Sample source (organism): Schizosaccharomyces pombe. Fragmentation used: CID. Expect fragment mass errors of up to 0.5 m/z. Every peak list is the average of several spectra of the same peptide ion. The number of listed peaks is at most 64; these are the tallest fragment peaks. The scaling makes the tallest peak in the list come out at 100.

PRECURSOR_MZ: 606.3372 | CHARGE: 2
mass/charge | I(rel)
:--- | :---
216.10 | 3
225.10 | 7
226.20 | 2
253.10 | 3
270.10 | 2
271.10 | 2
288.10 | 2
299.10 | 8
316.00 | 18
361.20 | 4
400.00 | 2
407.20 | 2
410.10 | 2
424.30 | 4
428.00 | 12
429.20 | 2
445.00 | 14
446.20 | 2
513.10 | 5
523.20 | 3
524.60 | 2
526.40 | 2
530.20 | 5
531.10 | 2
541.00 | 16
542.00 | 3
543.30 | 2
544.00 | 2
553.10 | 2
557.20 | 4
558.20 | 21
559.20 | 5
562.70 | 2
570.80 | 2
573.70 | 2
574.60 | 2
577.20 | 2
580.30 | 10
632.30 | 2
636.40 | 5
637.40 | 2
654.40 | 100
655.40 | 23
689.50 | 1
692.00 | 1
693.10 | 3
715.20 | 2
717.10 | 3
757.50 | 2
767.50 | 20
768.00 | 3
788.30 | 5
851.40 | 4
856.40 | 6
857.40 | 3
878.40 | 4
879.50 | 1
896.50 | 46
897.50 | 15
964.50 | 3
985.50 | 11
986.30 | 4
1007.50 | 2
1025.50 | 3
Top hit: WEELPPVITK
Certainty: 99%
Matched intensity: 66%
Protein match: Phosphoribosylaminoimidazole-succinocarboxamide synthase (ade7, Q9UUB4)
Location: 83-92
Taxon: Schizosaccharomyces pombe
Residues whose order the peaks leave open: P5-V7, T9-K10
Annotated peaks: y3 = 361.20 | y6 = 654.40 | y7 = 767.50 | y8 = 896.50 | y9 = 1025.50 | b2 = 316.00 | b3 = 445.00 | b4 = 558.20 | b7 = 851.40 | b8 = 964.50 | y6-H2O = 636.40 | y8-H2O = 878.40 | b2-NH3 = 299.10 | a2 = 288.10 | a4 = 530.20 | b4 iso1 = 559.20 | y6 iso1 = 655.40 | y8 iso1 = 897.50